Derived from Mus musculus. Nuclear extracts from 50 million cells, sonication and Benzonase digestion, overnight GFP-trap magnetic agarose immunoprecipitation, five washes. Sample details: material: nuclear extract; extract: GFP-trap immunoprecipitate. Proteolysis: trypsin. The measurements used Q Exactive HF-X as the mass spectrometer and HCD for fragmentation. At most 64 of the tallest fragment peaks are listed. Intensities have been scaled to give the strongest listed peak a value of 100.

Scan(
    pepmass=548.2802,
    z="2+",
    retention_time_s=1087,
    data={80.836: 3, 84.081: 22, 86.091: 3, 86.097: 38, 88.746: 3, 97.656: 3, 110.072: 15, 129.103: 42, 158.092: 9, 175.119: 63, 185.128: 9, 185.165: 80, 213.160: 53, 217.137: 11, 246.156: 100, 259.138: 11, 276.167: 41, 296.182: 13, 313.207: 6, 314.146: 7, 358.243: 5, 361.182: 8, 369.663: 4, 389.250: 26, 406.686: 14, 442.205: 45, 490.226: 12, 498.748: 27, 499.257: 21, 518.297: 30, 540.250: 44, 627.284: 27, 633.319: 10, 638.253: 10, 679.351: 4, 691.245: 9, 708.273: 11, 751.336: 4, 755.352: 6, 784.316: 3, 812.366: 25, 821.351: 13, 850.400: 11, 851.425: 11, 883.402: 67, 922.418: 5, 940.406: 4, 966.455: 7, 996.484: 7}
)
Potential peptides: {"VLAGQHEDAR": 0.99}
Mods: none | Calculated monoisotopic mass: 1094.5469 Da | Matched intensity: 62% | Bond coverage: 8 of 9 | Protein match: Protein Shroom3 (Shroom3, Q9QXN0) | Residues: 1873-1882 | Species: Mus musculus | Measured neutral mass: 1094.546 Da | Residues the ladder does not order: G4-Q5
Fragment assignments: 86.097 -> L/I immonium; 110.072 -> H immonium; 158.092 -> y1-NH3; 175.119 -> y1; 185.128 -> LA internal; 185.165 -> a2; 213.160 -> b2; 246.156 -> y2; 314.146 -> y5 2+; 361.182 -> y3; 369.663 -> y6-NH3 2+; 406.686 -> y7 2+; 442.205 -> y8 2+; 490.226 -> y4; 498.748 -> y9 2+; 627.284 -> y5; 812.366 -> y7; 850.400 -> b8; 883.402 -> y8; 996.484 -> y9